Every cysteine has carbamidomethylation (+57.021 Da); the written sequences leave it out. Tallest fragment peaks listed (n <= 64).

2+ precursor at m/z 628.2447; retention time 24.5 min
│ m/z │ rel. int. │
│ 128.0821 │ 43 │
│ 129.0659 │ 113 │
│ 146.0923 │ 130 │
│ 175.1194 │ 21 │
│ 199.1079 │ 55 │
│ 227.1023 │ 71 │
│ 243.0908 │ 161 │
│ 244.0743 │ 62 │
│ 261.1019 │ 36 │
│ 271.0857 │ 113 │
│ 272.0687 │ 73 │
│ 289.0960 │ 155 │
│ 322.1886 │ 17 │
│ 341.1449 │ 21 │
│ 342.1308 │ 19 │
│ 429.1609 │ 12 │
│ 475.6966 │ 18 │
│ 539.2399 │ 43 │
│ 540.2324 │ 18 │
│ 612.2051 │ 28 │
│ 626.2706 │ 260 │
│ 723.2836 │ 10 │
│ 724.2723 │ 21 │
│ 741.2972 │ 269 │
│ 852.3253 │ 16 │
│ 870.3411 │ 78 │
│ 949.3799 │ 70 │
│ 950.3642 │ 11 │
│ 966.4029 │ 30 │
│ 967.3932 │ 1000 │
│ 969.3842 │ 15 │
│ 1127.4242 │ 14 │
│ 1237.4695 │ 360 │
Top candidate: QCPEN(+0.98)SGCFR
How sure: high
Modified residues: deamidation on N5
Monoisotopic mass: 1254.4758 Da
Precursor error: -0.7 ppm
Cleavages seen: 8 of 9
Taxon: Plasmodium falciparum
Order not shown by the fragments: G7-C8
Marked peaks:
ion	m/z
y1	175.1194
y2	322.1886
y4	539.2399
y5	626.2706
y6	741.2972
y7	870.3411
y8	967.3932
y9	1127.4242
b2	289.0960
y6-H2O	723.2836
y6-NH3	724.2723
y7-H2O	852.3253
y8-H2O	949.3799
y8-NH3	950.3642
b2-H2O	271.0857
b2-NH3	272.0687
b5-H2O	612.2051
a2	261.1019
internal-PE-CO	199.1079
internal-PE	227.1023
internal-PEN(+0.98)	342.1308
internal-PEN(+0.98)S	429.1609

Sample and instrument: organism=Plasmodium falciparum 3D7. The sample: strain: 3D7; material: schizont-stage parasites (saponin-lysed infected erythrocytes); treatment: vehicle (DMSO); time: 11 hours labelling, 34 to 45 hours post-invasion; medium: RPMI 1640 with Albumax II; extract: YnMyr-labelled proteins, neutravidin enriched. The digesting enzyme was trypsin. The instrument used was Q Exactive.